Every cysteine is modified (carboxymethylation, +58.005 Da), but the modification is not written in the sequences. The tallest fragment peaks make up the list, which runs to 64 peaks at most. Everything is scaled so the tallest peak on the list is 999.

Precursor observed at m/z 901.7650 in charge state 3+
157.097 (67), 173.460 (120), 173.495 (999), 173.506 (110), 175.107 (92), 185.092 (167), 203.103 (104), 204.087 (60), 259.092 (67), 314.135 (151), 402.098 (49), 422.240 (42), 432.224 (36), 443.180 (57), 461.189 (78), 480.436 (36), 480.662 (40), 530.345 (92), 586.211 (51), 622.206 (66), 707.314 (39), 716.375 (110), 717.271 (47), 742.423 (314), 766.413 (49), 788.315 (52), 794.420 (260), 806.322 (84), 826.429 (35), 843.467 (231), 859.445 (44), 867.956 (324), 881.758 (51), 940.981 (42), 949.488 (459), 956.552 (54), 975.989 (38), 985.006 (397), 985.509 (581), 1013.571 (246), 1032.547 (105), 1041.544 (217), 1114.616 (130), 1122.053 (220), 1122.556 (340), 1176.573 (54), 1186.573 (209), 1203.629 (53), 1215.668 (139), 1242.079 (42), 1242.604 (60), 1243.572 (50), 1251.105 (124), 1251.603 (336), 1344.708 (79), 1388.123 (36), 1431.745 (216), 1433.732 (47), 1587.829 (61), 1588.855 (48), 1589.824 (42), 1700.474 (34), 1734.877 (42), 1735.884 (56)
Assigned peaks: y18++ iso1 985.51; y17++ 949.49; y18++ 985.01; y20++ iso1 1122.56; y22++ iso1 1251.60; y16++ 867.96; y6+ 742.42; y15++ 794.42; y9+ 1013.57; y7+ 843.47; y20++ 1122.05; y19++ 1041.54; y13+ 1431.75; y21++ 1186.57; b2-H2O+ 185.09; b3-H2O+ 314.14; y11+ 1215.67; y10+ 1114.62; y22++ 1251.11; y13++ 716.38; y19-H2O++ 1032.55; b2+ 203.10; a2+ 175.11; y4+ 530.35; b7+ 806.32; y12+ 1344.71; b4+ 461.19; int GV 157.10; int EE 259.09; b5+ 622.21; y15+ 1587.83; b4-H2O+ 443.18; y16+ iso1 1735.88; y8+ 956.55; b7-H2O+ 788.32; b6-H2O+ 717.27; y16-NH3++ 859.45; y7++ 422.24; y17-NH3++ 940.98; y16+ 1734.88; y22-H2O++ 1242.08; y18-H2O++ 975.99
Shortlist: {"TTEECLAYFGVSETTGLTPDQVKR": 0.99}
Mods: only the fixed ones | Error: -0.5 ppm | Neutral mass: 2702.273 Da | Order taken from the database: G10-V11, P19-D20, Q21-R24

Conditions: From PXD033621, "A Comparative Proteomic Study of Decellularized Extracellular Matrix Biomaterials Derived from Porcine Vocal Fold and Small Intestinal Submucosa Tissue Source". The sample was sourced from Sus scrofa. The protease used was trypsin. The mass spectrometer was Orbitrap Fusion.